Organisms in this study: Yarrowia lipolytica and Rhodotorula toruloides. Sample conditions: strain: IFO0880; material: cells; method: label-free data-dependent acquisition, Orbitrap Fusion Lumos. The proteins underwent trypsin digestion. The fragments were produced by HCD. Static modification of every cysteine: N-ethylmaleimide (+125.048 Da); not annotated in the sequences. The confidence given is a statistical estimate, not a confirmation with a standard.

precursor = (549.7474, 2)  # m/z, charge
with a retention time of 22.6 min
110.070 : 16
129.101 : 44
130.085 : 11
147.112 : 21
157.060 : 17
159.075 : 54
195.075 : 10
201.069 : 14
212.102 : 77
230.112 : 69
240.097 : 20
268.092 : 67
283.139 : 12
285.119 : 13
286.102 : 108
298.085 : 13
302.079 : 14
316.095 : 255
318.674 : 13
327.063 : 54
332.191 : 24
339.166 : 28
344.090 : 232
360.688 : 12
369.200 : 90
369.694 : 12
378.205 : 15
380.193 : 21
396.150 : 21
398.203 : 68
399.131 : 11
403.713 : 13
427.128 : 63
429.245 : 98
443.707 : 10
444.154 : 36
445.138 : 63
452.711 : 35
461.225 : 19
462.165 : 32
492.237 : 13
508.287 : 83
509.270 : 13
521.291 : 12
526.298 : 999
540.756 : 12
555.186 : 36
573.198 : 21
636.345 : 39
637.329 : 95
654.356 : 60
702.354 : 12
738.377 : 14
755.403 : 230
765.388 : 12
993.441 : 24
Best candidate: DCTQPPGQK
Confidence: very high, 99%
Formula: C45H71N13O17S | Matched intensity: 74% | Backbone bonds with an ion: 7 of 8 | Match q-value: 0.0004 | Order not shown by the fragments: G7-Q8
Peaks accounted for: 147.112 (y(1) +K), 332.191 (y(3) +GQ), 429.245 (y(4) +P), 526.298 (y(5) +P), 654.356 (y(6) +Q), 755.403 (y(7) +T), 378.205 (y(7)^2), 492.237 (y(8)^2 +C), 344.090 (b(2) +DC), 445.138 (b(3) +T), 573.198 (b(4) +Q), 129.101 (y(1)-H2O), 130.085 (y(1)-NH3), 509.270 (y(5)-NH3), 637.329 (y(6)-NH3), 738.377 (y(7)-NH3), 369.200 (y(7)-H2O^2), 369.694 (y(7)-NH3^2), 427.128 (b(3)-H2O), 555.186 (b(4)-H2O), 316.095 (a(2)), 212.102 (int(TQ-H2O)), 230.112 (int(TQ)), 283.139 (int(PGQ)), 380.193 (int(QPPG))